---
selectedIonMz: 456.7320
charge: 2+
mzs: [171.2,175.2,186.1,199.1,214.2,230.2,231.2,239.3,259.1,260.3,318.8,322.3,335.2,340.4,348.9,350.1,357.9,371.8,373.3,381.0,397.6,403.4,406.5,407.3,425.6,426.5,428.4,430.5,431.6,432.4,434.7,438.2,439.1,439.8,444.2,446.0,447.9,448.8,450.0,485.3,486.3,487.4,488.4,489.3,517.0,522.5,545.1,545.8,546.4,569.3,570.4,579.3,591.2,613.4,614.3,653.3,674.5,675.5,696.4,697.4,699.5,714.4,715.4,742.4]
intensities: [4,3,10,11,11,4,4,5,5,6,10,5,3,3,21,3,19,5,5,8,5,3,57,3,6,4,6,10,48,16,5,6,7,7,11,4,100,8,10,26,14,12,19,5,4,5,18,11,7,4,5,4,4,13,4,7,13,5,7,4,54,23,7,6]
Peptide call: TPTQYFR
Match probability: 0.99
Theoretical neutral mass: 911.4501 Da
Mass error: -0.7 ppm
Explained intensity: 42%
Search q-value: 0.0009
Order not fixed by the main ion series: none
Marked peaks:
171.2 → a2
175.2 → y1
199.1 → b2
322.3 → y2
348.9 → y5-H2O++
357.9 → y5++
406.5 → y6++
428.4 → b4
447.9 → precursor-H2O++
485.3 → y3
591.2 → b5
613.4 → y4
614.3 → y4 isotope
696.4 → y5-H2O
714.4 → y5
715.4 → y5 isotope

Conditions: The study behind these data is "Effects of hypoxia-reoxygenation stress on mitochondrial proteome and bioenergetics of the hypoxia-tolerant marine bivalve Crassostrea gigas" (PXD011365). Sampled organism(s): Magallana gigas. Recorded for this sample: material: gill mitochondria; extract: phosphoprotein-enriched mitochondrial proteins. Digestion: trypsin. The fragment scans are low resolution (about ±0.5 m/z).